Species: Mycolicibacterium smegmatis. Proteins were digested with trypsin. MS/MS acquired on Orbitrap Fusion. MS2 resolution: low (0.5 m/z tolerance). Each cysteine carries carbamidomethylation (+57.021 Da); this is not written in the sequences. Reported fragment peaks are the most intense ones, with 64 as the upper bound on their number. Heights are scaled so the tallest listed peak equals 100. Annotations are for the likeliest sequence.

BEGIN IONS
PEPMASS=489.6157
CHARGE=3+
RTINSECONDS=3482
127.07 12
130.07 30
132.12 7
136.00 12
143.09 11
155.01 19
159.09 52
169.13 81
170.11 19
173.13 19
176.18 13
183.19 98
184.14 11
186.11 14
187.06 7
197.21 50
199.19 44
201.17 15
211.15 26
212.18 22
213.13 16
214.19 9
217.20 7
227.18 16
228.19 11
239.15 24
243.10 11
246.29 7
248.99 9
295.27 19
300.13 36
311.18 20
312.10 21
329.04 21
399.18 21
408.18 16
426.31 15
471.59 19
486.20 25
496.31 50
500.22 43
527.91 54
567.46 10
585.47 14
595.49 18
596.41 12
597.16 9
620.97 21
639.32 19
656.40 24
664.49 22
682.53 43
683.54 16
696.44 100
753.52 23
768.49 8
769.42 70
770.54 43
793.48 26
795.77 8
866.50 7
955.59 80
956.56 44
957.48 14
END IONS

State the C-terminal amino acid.
R, that is, arginine.

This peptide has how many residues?
Number of residues: 13.

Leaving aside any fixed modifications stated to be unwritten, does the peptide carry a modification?
Nope.

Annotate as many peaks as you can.
| m/z | ion |
|---|---|
| 656.40 | y5 |
| 471.59 | y8(2+) |
| 527.91 | y9(2+) |
| 585.47 | y10(2+) |
| 620.97 | y11(2+) |
| 227.18 | b2 |
| 682.53 | b7 |
| 426.31 | y3-H2O |
| 639.32 | y5-NH3 |
| 866.50 | y7-H2O |
| 793.48 | b8-H2O |
| 199.19 | a2 |
| 683.54 | b7 iso1 |

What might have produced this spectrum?
ILADLGVEPDRLR, 99%

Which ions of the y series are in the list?
y5, y8, y9, y10 and y11.

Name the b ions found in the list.
b2 and b7.

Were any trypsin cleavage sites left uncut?
Number missed: 1, directly after R11.